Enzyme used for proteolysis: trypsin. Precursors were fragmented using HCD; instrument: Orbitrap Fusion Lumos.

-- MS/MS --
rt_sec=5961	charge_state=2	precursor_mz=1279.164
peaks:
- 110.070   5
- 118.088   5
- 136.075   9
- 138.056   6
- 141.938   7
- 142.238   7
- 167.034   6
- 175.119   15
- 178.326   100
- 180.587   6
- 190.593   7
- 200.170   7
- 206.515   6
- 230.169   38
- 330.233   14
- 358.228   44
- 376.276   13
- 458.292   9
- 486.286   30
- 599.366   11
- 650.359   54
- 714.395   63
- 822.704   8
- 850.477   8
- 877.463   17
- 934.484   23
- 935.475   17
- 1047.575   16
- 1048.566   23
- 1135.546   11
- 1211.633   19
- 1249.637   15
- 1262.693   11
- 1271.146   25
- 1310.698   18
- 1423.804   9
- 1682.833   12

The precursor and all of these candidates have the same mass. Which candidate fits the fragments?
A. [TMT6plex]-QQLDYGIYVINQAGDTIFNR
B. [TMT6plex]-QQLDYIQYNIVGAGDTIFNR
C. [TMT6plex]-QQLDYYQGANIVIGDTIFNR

Answer: A
Match counts for b and y ions: 10 for A, 7 for B and 7 for C.

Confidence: firm, 99%
Interpreted peaks: 136.075: imm Y, 175.119: y1, 230.169: cleaved tag, 330.233: a1, 358.228: b1, 458.292: a2, 486.286: b2, 599.366: b3, 650.359: y5, 714.395: b4, 877.463: b5, 934.484: b6, 1047.575: b7, 1135.546: y10